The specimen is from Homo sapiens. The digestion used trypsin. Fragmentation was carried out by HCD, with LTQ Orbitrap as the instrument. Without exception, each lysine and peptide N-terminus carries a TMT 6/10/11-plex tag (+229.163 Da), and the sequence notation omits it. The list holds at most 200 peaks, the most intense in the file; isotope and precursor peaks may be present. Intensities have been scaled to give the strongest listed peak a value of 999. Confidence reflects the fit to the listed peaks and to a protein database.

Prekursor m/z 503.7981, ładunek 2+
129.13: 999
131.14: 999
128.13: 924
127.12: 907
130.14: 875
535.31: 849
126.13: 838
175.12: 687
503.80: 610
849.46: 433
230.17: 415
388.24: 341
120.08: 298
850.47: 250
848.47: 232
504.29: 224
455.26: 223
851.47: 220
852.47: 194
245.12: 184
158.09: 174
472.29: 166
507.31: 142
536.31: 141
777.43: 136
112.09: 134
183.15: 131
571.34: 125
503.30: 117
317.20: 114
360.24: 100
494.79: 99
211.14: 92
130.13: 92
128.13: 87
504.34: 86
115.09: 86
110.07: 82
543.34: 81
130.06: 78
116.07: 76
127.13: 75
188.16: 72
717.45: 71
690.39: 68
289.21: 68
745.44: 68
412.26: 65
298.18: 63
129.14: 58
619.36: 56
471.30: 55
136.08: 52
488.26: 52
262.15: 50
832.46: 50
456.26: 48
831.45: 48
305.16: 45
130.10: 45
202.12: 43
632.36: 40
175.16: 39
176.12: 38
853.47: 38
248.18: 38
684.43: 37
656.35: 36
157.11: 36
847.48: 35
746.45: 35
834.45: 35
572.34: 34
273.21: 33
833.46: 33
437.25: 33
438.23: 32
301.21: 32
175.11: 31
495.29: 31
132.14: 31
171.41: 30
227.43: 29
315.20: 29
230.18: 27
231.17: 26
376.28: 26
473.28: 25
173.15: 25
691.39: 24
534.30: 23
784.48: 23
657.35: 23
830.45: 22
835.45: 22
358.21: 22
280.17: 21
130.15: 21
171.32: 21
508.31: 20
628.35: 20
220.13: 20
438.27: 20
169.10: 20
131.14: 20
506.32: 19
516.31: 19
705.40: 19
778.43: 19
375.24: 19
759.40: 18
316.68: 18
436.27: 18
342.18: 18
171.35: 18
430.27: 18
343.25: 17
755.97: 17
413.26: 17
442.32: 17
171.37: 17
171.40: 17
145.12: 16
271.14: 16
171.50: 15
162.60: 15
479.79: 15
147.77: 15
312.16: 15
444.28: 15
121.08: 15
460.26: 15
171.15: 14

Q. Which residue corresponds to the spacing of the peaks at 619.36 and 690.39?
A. Observed 71.03, residue mass 71.04, matched to alanine (A).

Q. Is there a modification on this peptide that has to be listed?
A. No modification to report.

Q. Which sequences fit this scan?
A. SAFPLSR
Confidence: 0.99

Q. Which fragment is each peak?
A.
- immonium R-NH3, 112.09
- immonium F, 120.08
- immonium F 13C, 121.08
- tag reporter, 126.13
- tag reporter, 127.12
- tag reporter, 127.13
- tag reporter, 128.13
- tag reporter, 128.13
- tag reporter, 129.13
- tag reporter, 129.14
- tag reporter, 130.13
- tag reporter, 130.14
- tag reporter, 130.15
- tag reporter, 131.14
- tag reporter, 131.14
- tag reporter 13C, 132.14
- y1-H2O, 157.11
- y1-NH3, 158.09
- y1, 175.12
- y1 13C, 176.12
- internal-PL-CO, 183.15
- internal-PL, 211.14
- intact tag, 230.17
- intact tag 13C, 231.17
- y2-NH3, 245.12
- y2, 262.15
- internal-PLS-H2O, 280.17
- a1, 289.21
- internal-PLS, 298.18
- b1, 317.20
- y3-NH3, 358.21
- a2, 360.24
- y3, 375.24
- b2, 388.24
- y4-NH3, 455.26
- y4-NH3 13C, 456.26
- y4, 472.29
- p-H2O²⁺, 494.79
- p-H2O²⁺ 13C, 495.29
- p²⁺, 503.80
- p²⁺ 13C, 504.29
- a3, 507.31
- a3 13C, 508.31
- b3, 535.31
- b3 13C, 536.31
- y5, 619.36
- b4, 632.36
- y6, 690.39
- y6 13C, 691.39
- a5, 717.45
- b5, 745.44
- b5 13C, 746.45

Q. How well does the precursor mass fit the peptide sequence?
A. The expected m/z is 503.7978, making the error +0.6 ppm.